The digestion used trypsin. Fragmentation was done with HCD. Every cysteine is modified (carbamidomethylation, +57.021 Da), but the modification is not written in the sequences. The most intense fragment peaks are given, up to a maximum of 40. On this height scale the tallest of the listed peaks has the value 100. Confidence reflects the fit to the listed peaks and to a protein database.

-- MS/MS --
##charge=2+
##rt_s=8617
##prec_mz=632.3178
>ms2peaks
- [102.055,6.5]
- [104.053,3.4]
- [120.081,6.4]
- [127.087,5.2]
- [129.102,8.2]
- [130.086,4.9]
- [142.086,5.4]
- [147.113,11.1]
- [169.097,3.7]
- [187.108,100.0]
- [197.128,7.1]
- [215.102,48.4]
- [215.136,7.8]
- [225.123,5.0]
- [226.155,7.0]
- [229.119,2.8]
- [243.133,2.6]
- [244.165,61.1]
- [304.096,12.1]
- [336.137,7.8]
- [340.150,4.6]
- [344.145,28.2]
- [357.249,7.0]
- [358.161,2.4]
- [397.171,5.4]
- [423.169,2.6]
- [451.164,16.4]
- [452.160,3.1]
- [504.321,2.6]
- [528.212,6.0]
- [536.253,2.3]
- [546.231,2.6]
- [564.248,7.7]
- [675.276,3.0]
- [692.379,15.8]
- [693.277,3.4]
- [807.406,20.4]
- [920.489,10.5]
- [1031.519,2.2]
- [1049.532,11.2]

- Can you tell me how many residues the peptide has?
  11 residues in total.

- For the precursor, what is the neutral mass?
  The calculation (m/z − 1.00728) × 2 returns 1262.621 Da.

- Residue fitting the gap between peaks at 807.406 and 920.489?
  Spacing 113.083 -> leucine or isoleucine (L/I), residue mass 113.084.

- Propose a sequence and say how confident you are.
  DVEIN[Deamidated]GMFIPK
Probability correct: 99%

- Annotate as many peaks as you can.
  {"y1": 147.113, "y2": 244.165, "y3": 357.249, "y4": 504.321, "y6": 692.379, "y7": 807.406, "y8": 920.489, "y9": 1049.532, "b2": 215.102, "b3": 344.145, "y1-H2O": 129.102, "y1-NH3": 130.086, "y2-H2O": 226.155, "y9-H2O": 1031.519, "a2": 187.108, "internal EI-H2O": 225.123, "internal VE": 229.119, "internal EI": 243.133, "internal N[Deamidated]GM": 304.096, "internal GMF": 336.137, "internal EIN[Deamidated]-H2O": 340.150, "internal EIN[Deamidated]": 358.161, "internal N[Deamidated]GMF": 451.164, "Imm-E": 102.055, "Imm-M": 104.053, "Imm-F": 120.081}

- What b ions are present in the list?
  b2 and b3.

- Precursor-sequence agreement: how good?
  The calculated value is m/z 632.3181, and the resulting error is -0.5 ppm.

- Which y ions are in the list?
  y1, y2, y3, y4, y6, y7, y8 and y9.

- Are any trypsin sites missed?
  Zero.